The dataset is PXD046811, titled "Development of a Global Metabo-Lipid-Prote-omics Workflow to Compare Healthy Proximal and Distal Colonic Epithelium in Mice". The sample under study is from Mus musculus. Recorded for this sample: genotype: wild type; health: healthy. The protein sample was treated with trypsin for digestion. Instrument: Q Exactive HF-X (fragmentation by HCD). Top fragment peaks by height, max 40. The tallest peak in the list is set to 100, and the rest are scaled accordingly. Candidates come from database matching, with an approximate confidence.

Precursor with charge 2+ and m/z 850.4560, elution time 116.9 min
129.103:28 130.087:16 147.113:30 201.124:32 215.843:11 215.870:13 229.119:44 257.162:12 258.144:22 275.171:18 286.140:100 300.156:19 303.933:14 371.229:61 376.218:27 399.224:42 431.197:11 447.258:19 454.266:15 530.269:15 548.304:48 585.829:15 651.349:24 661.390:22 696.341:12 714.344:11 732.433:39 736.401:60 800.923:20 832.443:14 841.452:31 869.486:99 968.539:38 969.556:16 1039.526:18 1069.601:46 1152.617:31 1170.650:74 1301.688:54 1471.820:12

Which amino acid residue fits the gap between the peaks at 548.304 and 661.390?
The peaks are 113.086 apart, matching leucine or isoleucine (L/I) with residue mass 113.084.

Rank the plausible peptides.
{"VEGLMTTVHAITATQK": "99%"}

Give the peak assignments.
[(147.113, "y1"), (275.171, "y2"), (376.218, "y3"), (447.258, "y4"), (548.304, "y5"), (661.390, "y6"), (732.433, "y7"), (869.486, "y8"), (1069.601, "y10"), (1170.650, "y11"), (585.829, "y11++"), (1301.688, "y12"), (651.349, "y12++"), (736.401, "y14++"), (800.923, "y15++"), (229.119, "b2"), (286.140, "b3"), (399.224, "b4"), (530.269, "b5"), (1039.526, "b10"), (1152.617, "b11"), (129.103, "y1-H2O"), (130.087, "y1-NH3"), (257.162, "y2-H2O"), (714.344, "b7-H2O"), (201.124, "a2"), (258.144, "a3"), (371.229, "a4"), (841.452, "precursor-H2O++"), (300.156, "int. EGL"), (431.197, "int. EGLM")]

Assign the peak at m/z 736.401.
The annotation at m/z 736.401 is y14++, which stands for the last 14 residues (GLMTTVHAITATQK), charge 2+.